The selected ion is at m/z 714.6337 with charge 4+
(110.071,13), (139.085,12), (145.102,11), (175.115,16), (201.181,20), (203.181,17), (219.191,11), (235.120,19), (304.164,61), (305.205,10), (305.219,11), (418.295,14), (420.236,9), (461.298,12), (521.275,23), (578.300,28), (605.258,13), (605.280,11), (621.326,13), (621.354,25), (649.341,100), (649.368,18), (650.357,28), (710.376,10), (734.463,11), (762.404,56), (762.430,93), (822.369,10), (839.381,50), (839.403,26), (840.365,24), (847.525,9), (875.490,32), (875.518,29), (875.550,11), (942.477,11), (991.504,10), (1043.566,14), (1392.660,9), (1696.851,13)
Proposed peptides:
1) (itraq8)-TDGALLVNAMFFK(itraq8)PHWDER [probable]
Mods: an iTRAQ 8-plex tag on the N-terminus and an iTRAQ 8-plex tag on K13 | Calculated monoisotopic mass: 2854.5050 Da | Error: +0.3 ppm | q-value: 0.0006 | From protein: Serpin H1 (SERPINH1, A0ABI7YBK5) | Residues: 253-271 | Organism: Felis catus | Residues whose order the peaks leave open: T1-G3, V7-A9, M10-K13, P14-H15, W16-D17, E18-R19
What each peak is:
mz,ion
649.341,b4
762.430,b5
304.164,y2
839.381,y6
875.518,b6
578.300,b3
621.354,a4
235.120,PH internal
1696.851,y10
110.071,H immonium
605.258,y4
822.369,y6-NH3
710.376,prec-NH3^4

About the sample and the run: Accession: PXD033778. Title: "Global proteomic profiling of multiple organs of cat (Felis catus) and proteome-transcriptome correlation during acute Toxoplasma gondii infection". Species: Felis catus. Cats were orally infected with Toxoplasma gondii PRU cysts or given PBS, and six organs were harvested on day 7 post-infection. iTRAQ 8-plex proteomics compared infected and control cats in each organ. Experimental condition: time: 7 days post-infection. Digestion enzyme: trypsin. MS instrument: TripleTOF 5600.